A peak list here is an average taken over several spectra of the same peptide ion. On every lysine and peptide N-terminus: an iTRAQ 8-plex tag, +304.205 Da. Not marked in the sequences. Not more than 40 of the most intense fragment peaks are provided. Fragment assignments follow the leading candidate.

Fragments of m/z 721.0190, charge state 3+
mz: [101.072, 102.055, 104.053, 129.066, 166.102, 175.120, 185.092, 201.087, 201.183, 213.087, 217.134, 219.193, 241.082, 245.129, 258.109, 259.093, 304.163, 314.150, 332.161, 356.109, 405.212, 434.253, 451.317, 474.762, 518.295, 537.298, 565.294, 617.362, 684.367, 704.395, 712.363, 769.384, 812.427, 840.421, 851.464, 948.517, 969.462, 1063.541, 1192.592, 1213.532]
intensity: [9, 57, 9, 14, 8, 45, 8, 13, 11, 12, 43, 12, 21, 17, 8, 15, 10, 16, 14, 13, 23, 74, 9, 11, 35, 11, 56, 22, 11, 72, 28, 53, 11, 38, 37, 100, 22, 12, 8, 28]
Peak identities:
ion	m/z
y1 +R	175.120
y2 +E	304.163
y3 +T	405.212
y4 +L	518.295
y5 +V	617.362
y6 +S	704.395
y7 +F	851.464
y8 +P	948.517
y8++	474.762
y9 +D	1063.541
y10 +E	1192.592
b1 +E	434.253
b2 +M	565.294
b3 +F	712.363
b4 +G	769.384
b5 +A	840.421
b6 +E	969.462
b8 +ED	1213.532
a2	537.298
a3	684.367
a5	812.427
int GA-CO	101.072
int GA	129.066
int DP-CO	185.092
int AE	201.087
int DP	213.087
int PF-CO	217.134
int EE-H2O	241.082
int PF	245.129
int GAE	258.109
int EE	259.093
int PFS-H2O	314.150
int PFS	332.161
immonium E	102.055
immonium M	104.053
Peptide: EMFGAEEDPFSVLTER, very high
Mods: only the fixed ones
Chemical formula: C88[13C]7H145N22[15N]O32S
Calculated mass: 2160.0352 Da
Explained intensity: 95%
Protein's organism: Escherichia coli
Order taken from the database: none

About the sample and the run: Taxon: Escherichia coli. Fragment ions were generated by HCD.